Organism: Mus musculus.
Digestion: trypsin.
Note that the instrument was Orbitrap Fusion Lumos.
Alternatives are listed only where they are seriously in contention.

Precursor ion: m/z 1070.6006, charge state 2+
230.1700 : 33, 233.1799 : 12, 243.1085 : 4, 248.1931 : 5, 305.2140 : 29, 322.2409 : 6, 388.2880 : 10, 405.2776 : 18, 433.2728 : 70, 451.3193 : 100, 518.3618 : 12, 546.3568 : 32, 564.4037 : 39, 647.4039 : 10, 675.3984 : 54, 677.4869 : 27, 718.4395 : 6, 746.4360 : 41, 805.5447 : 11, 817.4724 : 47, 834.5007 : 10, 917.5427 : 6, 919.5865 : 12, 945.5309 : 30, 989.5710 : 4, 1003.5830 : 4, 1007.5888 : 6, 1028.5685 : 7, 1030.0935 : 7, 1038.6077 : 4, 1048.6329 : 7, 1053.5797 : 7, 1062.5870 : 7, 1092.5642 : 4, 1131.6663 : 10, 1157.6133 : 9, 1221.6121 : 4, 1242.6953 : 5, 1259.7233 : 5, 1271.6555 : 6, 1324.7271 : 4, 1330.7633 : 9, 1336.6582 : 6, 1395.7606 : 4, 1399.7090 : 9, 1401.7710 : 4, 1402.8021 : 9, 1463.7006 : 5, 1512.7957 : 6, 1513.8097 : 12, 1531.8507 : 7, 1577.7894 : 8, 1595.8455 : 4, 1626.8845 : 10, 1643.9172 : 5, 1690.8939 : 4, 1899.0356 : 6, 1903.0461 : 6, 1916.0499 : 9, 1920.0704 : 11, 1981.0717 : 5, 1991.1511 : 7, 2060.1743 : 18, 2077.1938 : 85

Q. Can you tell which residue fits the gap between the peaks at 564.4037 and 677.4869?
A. Difference 113.0832, in line with leucine or isoleucine (L/I) (residue mass 113.0841).

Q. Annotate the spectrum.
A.
451.3193	y1
564.4037	y2
677.4869	y3
805.5447	y4
919.5865	y5
1048.6329	y6
433.2728	b1
546.3568	b2
675.3984	b3
746.4360	b4
817.4724	b5
945.5309	b6
1092.5642	b7
1221.6121	b8
1463.7006	b10
1131.6663	y7-CH4SO
1259.7233	y8-CH4SO
1330.7633	y9-CH4SO
1643.9172	y12-CH4SO
1690.8939	y12-NH3
1028.5685	b7-CH4SO
1157.6133	b8-CH4SO
1271.6555	b9-CH4SO
1399.7090	b10-CH4SO
1512.7957	b11-CH4SO
405.2776	a1
518.3618	a2
647.4039	a3
718.4395	a4
243.1085	internal NQ
305.2140	cleaved tag

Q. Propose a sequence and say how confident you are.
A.
* [+304.2071]-QLEAAQM[+15.9949]ENQLLK[+304.2071] - very strong

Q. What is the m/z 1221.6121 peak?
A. m/z 1221.6121 is labelled b8, which refers to the first 8 residues (QLEAAQME), charge 1+.

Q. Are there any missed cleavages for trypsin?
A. No site was missed.